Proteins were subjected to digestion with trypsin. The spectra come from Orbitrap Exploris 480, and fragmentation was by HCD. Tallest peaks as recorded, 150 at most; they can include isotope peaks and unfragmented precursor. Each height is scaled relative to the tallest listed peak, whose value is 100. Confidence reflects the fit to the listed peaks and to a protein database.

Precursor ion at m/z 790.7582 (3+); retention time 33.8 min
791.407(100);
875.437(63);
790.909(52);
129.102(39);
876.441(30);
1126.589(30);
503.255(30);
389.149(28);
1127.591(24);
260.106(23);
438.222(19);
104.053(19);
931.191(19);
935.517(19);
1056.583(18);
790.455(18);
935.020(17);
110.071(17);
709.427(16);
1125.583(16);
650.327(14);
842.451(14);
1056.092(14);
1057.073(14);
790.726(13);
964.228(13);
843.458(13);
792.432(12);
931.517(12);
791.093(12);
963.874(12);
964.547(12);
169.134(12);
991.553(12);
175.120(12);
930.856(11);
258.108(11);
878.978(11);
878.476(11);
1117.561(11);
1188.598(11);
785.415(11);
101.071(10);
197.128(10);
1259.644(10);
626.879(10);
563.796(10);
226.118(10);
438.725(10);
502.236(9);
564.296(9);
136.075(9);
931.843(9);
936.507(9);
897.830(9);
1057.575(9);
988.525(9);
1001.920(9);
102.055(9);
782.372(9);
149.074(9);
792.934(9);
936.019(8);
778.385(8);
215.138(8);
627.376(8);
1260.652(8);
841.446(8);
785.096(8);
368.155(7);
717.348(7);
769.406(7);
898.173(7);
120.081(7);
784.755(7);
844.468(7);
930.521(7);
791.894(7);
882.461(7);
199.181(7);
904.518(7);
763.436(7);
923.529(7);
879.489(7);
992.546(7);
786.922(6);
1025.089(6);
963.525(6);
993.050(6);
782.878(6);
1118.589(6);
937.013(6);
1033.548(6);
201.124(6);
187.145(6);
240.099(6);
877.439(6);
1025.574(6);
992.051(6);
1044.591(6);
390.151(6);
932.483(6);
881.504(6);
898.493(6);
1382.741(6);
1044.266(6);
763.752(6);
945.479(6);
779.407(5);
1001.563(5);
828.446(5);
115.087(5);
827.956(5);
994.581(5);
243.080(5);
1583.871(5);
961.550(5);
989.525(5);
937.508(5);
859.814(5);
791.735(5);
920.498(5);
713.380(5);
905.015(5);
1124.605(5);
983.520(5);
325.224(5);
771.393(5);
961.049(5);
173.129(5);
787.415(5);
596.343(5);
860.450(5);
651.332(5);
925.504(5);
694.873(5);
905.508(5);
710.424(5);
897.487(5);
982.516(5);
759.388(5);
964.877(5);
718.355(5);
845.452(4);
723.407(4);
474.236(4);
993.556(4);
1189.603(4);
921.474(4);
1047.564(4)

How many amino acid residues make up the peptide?
A total of 22 residues.

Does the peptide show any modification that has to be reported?
The answer is no.

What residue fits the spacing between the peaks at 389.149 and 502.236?
The distance between the peaks is 113.087, which fits the residue mass of leucine or isoleucine (L/I), 113.084.

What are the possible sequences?
1. MQEILTAPVKAAELPQFPGSSR (almost certain, 99%)

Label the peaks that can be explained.
875.437 [y8] | 876.441 [y8 M+1] | 503.255 [y5] | 389.149 [b3] | 260.106 [b2] | 438.222 [y8(2+)] | 104.053 [immonium M] | 935.517 [y18(2+) M+1] | 935.020 [y18(2+)] | 650.327 [y6] | 1056.092 [y20(2+)] | 792.432 [y15(2+)] | 169.134 [int PV-CO] | 991.553 [y19(2+)] | 175.120 [y1] | 258.108 [int QE] | 878.978 [y17(2+) M+1] | 878.476 [y17(2+)] | 1117.561 [y10] | 1188.598 [y11] | 101.071 [immonium Q] | 197.128 [int PV] | 1259.644 [y12] | 226.118 [int PQ] | 438.725 [y8(2+) M+1] | 502.236 [b4] | 988.525 [y9] | 102.055 [immonium E] | 792.934 [y15(2+) M+1] | 936.019 [y18(2+) M+2] | 778.385 [y7] | 215.138 [int LT] | 1260.652 [y12 M+1] | 785.096 [prec-H2O(3+) M+1] | 769.406 [b7-H2O] | 120.081 [immonium F] | 784.755 [prec-H2O(3+)] | 992.546 [y19(2+) M+2] | 993.050 [y19(2+) M+3] | 187.145 [int LT-CO] | 240.099 [int QE-H2O] | 877.439 [y8 M+2] | 992.051 [y19(2+) M+1] | 390.151 [b3 M+1] | 1382.741 [b13] | 827.956 [y16(2+)] | 243.080 [b2-NH3] | 1583.871 [y15] | 989.525 [y9 M+1] | 983.520 [b9] | 325.224 [int PVK] | 596.343 [int PVKAAE] | 651.332 [y6 M+1] | 925.504 [b17-H2O(2+)] | 474.236 [a4] | 1189.603 [y11 M+1] | 1047.564 [y20-NH3(2+)]

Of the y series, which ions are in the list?
y1, y5, y6, y7, y8, y9, y10, y11, y12, y15, y16, y17, y18, y19 and y20.